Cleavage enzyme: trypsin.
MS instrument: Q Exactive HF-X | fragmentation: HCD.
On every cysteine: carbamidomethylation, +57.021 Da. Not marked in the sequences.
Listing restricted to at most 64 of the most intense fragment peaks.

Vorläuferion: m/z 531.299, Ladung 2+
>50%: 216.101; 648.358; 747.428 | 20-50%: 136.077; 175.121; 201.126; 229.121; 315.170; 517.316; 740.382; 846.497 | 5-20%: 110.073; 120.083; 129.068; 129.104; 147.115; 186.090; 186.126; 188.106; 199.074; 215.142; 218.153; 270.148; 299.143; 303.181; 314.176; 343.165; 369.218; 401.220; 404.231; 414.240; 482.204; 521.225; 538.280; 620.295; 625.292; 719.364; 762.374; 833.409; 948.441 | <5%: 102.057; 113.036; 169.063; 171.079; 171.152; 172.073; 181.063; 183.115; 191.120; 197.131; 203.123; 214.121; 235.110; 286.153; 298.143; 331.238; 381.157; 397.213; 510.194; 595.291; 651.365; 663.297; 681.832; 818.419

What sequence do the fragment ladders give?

For precursor m/z 531.299 and charge 2+: neutral mass 1060.583 Da.

y ions read from the C-terminal end; the starting point is water plus a proton (19.018):
y1 175.121: +156.103 = R
y2 303.181: +128.060 = Q
y3 404.231: +101.050 = T
y4 517.316: +113.085 = L/I
y5 648.358: +131.042 = M
y6 747.428: +99.070 = V
y7 846.497: +99.069 = V
Difference between MH+ and the last y ion: 215.09 = maybe N + T, or Q + S; order not shown

From the N-terminus, the b series, with one proton (1.007) as its origin:
b2 216.101: +215.094 = maybe N + T, or Q + S; order not shown
b3 315.170: +99.069 = V
b4 414.240: +99.070 = V

Combined: <215.094>VVMLTQR. These steps give only the mass of each gap. Leu and Ile weigh the same, so both are written L.

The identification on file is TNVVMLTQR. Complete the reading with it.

Gap 215.094 -> TN (215.091)
The peptide's calculated mass is 1060.570 Da.

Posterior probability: 99%
Ion assignments:
175.121: y1
186.126: internal NV-CO
188.106: a2
197.131: internal LT-H2O
199.074: b2-NH3
214.121: internal NV
215.142: internal LT
216.101: b2
286.153: y2-NH3
298.143: b3-NH3
303.181: y2
315.170: b3
397.213: b4-NH3
404.231: y3
414.240: b4
517.316: y4
648.358: y5
747.428: y6
846.497: y7